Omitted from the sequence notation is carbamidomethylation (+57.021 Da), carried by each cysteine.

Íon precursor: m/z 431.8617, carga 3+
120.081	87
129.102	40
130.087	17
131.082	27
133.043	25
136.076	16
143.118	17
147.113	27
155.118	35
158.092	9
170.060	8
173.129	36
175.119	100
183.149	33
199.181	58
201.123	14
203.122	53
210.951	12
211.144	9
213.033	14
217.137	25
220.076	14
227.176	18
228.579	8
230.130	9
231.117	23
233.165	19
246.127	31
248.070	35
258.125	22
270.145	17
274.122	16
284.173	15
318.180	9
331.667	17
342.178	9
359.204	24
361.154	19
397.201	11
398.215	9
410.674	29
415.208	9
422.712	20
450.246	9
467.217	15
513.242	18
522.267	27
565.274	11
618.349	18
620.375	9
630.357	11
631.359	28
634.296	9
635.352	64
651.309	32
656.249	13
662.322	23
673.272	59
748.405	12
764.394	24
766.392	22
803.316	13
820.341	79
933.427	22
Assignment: SCLLFCDNHK (confident)
Modified residues: only the fixed ones
Molecular formula: C54H84N16O17S2
Bond coverage: 8 of 9
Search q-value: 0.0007
Neutral mass: 1292.563 Da
Stretches of unproven order: S1-C2
Fragment ions:
120.08 F immonium
129.10 y1-H2O
130.09 y1-NH3
133.04 C(cam) immonium
147.11 y1
220.08 a2
248.07 b2
284.17 y2
361.15 b3
398.22 y3
410.67 y6 2+
467.22 y7 2+
513.24 y4
656.25 y5-NH3
673.27 y5
803.32 y6-NH3
820.34 y6
933.43 y7

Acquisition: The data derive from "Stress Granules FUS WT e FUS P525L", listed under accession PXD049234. Material from Homo sapiens was analysed. The study characterises the protein content of stress granules in a neural human cell model carrying wild-type FUS or the ALS-linked FUS P525L mutant. Stress granules induced by arsenite were immunoprecipitated through GFP-tagged G3BP1, with beads-only controls, in triplicate. Experimental condition: material: stress granule immunoprecipitate; genotype: FUS P525L; treatment: anti-GFP pull-down (GFP-G3BP1); stress: sodium arsenite 0.5 mM. The enzyme used for digestion was trypsin. Fragment spectra were generated by HCD and measured on Orbitrap Exploris 480.